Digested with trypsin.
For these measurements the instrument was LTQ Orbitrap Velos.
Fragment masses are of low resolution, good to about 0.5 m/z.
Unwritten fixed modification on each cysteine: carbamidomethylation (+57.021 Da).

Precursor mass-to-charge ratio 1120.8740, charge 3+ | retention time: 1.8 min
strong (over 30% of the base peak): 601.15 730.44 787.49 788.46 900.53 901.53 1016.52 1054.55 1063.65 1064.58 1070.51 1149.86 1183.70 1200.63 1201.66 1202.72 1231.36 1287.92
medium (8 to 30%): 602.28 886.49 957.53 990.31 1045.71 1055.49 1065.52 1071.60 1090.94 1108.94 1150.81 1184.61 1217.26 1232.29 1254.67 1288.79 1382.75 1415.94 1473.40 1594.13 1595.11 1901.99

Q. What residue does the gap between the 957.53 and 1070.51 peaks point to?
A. The gap is 112.98, which matches leucine or isoleucine (L/I), residue mass 113.08.

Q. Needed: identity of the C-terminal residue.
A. Arginine, R.

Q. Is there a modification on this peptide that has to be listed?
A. No modification to report.

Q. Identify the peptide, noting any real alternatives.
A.
1) AEDRDAVEALLAQYGLADCVHYLGQALAGDR - almost certain, 99%

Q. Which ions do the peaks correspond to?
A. 601.15 = y11^2, 730.44 = y7, 787.49 = y8, 788.46 = y8 M+1, 886.49 = b8, 900.53 = y9, 901.53 = y9 M+1, 957.53 = b9, 990.31 = y18^2, 1063.65 = y10, 1064.58 = y10 M+1, 1070.51 = b10, 1071.60 = b10 M+1, 1149.86 = b21^2, 1183.70 = b11, 1184.61 = b11 M+1, 1200.63 = y11, 1201.66 = y11 M+1, 1231.36 = b22^2, 1254.67 = b12, 1287.92 = b23^2, 1382.75 = b13, 1415.94 = b26^2, 1594.13 = b30^2, 1901.99 = b18

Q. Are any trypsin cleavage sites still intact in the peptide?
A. n = 1; after R4.